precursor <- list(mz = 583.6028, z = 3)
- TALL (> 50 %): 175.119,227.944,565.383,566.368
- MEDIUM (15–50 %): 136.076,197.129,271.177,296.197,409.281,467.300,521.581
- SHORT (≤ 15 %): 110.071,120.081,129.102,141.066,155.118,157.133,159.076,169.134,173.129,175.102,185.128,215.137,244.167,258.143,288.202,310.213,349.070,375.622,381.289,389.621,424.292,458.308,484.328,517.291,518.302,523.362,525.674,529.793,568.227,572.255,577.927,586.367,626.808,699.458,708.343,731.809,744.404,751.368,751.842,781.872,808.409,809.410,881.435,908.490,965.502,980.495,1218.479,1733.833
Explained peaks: {"immonium F": 120.081, "immonium Y": 136.076, "a2": 159.076, "y1": 175.119, "y2-NH3": 271.177, "y2": 288.202, "y4": 458.308, "y13+++": 521.581, "precursor-NH3+++": 577.927, "y5": 586.367, "y11++": 626.808, "y6": 699.458, "y12++": 708.343, "y13++": 781.872}
Suggested sequence: GEFYNEASNLQVAIR with a calcium ion in place of two protons (+37.947 Da) (unlocalised)
Confidence: probable, 90%

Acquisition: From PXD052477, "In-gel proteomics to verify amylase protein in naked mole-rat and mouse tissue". Species in the dataset: Mus musculus and Heterocephalus glaber. Sample conditions: extract: in-gel tryptic digest. Digest: trypsin. Instrument: Orbitrap Exploris 480; fragmentation: HCD.